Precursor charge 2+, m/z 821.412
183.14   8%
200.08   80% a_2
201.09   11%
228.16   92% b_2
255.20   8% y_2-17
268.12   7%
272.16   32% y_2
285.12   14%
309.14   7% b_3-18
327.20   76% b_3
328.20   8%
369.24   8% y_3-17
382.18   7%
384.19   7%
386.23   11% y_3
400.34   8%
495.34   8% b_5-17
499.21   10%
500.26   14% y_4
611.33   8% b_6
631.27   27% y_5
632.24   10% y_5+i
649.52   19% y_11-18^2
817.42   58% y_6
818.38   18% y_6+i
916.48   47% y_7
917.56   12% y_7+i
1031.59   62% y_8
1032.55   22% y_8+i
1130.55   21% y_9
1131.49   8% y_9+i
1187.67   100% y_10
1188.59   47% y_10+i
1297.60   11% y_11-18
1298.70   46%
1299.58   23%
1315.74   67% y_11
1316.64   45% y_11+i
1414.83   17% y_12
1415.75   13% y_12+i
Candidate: NLVQGVDVWMNNPR - 99%
Mods: none | Molecular formula: C71H112N22O21S | Intensity explained: 86% | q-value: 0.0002 | Protein match: Alpha-glucan phosphorylase (Ccel_2215, B8I4Q3) | Species: Ruminiclostridium cellulolyticum | Precursor neutral mass: 1640.809 Da | Order not shown by the fragments: N1-L2, P13-R14

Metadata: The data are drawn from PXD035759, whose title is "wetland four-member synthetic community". Sample details: organism: Ruminiclostridium cellulolyticum + Desulfovibrio vulgaris + Methanospirillum hungatei + Methanosaeta concilii; strain: H10 + Hildenborough + JF-1 + GP6; material: cells (quad-culture cell pellet); medium: modified VM medium with 10 g/L cellulose. Protein digestion was performed with trypsin. The instrument in this experiment was LTQ Orbitrap Elite; ions were fragmented by HCD. Fragment tolerance: 0.5 m/z.